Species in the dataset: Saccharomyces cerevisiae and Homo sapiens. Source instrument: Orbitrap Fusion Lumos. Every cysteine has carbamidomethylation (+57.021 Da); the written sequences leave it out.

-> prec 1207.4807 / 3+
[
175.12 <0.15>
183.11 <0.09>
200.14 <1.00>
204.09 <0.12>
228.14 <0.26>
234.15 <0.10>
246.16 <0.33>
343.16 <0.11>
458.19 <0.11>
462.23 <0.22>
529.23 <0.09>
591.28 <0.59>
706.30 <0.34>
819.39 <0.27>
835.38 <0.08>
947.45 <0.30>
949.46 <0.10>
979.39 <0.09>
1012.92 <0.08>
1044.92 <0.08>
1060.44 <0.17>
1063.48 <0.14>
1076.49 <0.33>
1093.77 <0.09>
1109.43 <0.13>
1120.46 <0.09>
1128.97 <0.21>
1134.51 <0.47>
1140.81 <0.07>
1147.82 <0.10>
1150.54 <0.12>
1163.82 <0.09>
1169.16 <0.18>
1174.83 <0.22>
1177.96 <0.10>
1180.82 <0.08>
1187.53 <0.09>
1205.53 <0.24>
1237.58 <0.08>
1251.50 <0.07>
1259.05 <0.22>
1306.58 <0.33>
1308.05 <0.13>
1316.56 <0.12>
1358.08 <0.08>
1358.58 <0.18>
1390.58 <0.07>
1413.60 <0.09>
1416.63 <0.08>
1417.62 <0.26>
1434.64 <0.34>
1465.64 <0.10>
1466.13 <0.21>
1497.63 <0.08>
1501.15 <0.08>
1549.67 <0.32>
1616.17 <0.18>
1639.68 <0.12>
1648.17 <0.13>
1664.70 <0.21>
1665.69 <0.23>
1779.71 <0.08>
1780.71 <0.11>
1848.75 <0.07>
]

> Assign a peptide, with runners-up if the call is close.
  NIDDASQM[Oxidation]DLFHRDS[Phospho]DDDQTEEQLDESEAR	99%

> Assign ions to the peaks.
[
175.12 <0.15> y1
183.11 <0.09> none
200.14 <1.00> a2
204.09 <0.12> none
228.14 <0.26> b2
234.15 <0.10> none
246.16 <0.33> y2
343.16 <0.11> b3
458.19 <0.11> b4
462.23 <0.22> y4
529.23 <0.09> b5
591.28 <0.59> y5
706.30 <0.34> y6
819.39 <0.27> y7
835.38 <0.08> none
947.45 <0.30> y8
949.46 <0.10> none
979.39 <0.09> none
1012.92 <0.08> none
1044.92 <0.08> b18-H3PO4++
1060.44 <0.17> y18-H3PO4++
1063.48 <0.14> none
1076.49 <0.33> y9
1093.77 <0.09> none
1109.43 <0.13> y18++
1120.46 <0.09> none
1128.97 <0.21> y19-H3PO4++
1134.51 <0.47> none
1140.81 <0.07> none
1147.82 <0.10> none
1150.54 <0.12> none
1163.82 <0.09> none
1169.16 <0.18> none
1174.83 <0.22> precursor-H3PO4+++
1177.96 <0.10> y19++
1180.82 <0.08> none
1187.53 <0.09> y10-H2O
1205.53 <0.24> y10
1237.58 <0.08> none
1251.50 <0.07> y20++
1259.05 <0.22> y21-H3PO4++
1306.58 <0.33> y11
1308.05 <0.13> y21++
1316.56 <0.12> y22-H3PO4++
1358.08 <0.08> none
1358.58 <0.18> none
1390.58 <0.07> none
1413.60 <0.09> none
1416.63 <0.08> y12-H2O
1417.62 <0.26> y12-NH3
1434.64 <0.34> y12
1465.64 <0.10> none
1466.13 <0.21> none
1497.63 <0.08> y25-H3PO4++
1501.15 <0.08> none
1549.67 <0.32> y13
1616.17 <0.18> none
1639.68 <0.12> none
1648.17 <0.13> y28-H3PO4++
1664.70 <0.21> y14
1665.69 <0.23> y14 13C
1779.71 <0.08> y15
1780.71 <0.11> y15 13C
1848.75 <0.07> y16-H3PO4
]